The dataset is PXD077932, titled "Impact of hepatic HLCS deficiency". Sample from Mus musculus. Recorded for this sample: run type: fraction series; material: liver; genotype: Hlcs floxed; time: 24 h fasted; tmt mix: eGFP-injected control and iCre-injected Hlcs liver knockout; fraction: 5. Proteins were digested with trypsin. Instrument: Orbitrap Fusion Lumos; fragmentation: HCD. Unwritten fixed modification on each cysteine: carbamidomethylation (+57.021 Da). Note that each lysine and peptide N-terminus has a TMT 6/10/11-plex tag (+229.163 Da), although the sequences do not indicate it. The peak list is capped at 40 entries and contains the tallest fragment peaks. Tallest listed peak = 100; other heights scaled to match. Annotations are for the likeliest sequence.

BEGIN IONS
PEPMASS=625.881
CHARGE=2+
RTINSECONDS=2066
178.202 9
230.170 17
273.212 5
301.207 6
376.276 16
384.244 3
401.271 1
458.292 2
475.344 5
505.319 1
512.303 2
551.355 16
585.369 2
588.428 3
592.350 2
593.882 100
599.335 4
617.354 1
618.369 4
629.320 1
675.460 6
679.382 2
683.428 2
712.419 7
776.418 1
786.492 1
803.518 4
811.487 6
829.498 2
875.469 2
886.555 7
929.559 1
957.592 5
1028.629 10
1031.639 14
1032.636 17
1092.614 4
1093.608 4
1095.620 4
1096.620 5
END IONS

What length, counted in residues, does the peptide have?
7 residues.

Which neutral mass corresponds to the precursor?
Subtract 1.00728 from the m/z and multiply the result by 2: 1249.747 Da.

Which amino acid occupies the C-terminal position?
It is lysine (K).

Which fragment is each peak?
* 230.17 = cleaved tag
* 273.21 = a1
* 301.21 = b1
* 376.28 = y1
* 384.24 = b2-CH4SO
* 475.34 = y2
* 512.30 = b3-CH4SO
* 588.43 = y3
* 593.88 = parent-CH4SO++
* 599.34 = b4-CH4SO
* 675.46 = y4
* 712.42 = b5-CH4SO
* 776.42 = b5
* 786.49 = y5-NH3
* 803.52 = y5
* 811.49 = b6-CH4SO
* 886.56 = y6-CH4SO

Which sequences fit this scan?
AM[Oxidation]QSLVK
Posterior probability: 0.99